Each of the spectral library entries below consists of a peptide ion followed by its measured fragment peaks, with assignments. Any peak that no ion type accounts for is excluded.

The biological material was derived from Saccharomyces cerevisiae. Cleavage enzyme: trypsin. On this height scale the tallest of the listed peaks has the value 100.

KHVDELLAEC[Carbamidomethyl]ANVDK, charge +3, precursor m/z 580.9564
1019.480,14 = y9
906.400,71 = y8
835.361,39 = y7
817.349,9 = y7-18
722.383,100 = b6
706.317,56 = y6
705.362,8 = b6-17
704.374,14 = b6-18
694.384,12 = a6
609.301,26 = b5
546.290,30 = y5
475.252,21 = y4
361.696,10 = b6^2
361.207,15 = y3
346.118,10 = internal-C[Carbamidomethyl]AN
266.158,8 = b2
262.139,22 = y2
201.086,12 = internal-AE
173.091,9 = internal-AE-28
147.112,18 = y1
How sure: 0.99

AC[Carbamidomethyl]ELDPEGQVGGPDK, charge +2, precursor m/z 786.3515
1340.636,13 = y13
1211.574,13 = y12
1098.499,25 = y11
983.477,100 = y10
757.379,18 = y8
572.305,20 = y6
492.238,7 = y10^2
473.235,32 = y5
416.215,13 = y4
361.118,34 = b3
359.191,9 = y3
290.079,7 = internal-C[Carbamidomethyl]E
270.109,21 = internal-GPD
232.075,36 = b2
204.078,10 = a2
How sure: 0.99

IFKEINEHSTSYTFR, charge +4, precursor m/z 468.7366
998.463,12 = y8
861.408,30 = y7
843.397,11 = y7-18
774.375,18 = y6
756.368,8 = y6-18
742.346,14 = y12^2
733.339,18 = y12-18^2
673.331,21 = y5
655.318,8 = y5-18
586.299,24 = y4
518.295,8 = b4
423.235,100 = y3
406.211,7 = y3-17
322.188,54 = y2
305.162,8 = y2-17
276.171,32 = internal-FK
261.157,28 = b2
251.103,34 = internal-SY
233.165,28 = a2
175.119,29 = y1
158.093,7 = y1-17
How sure: 0.99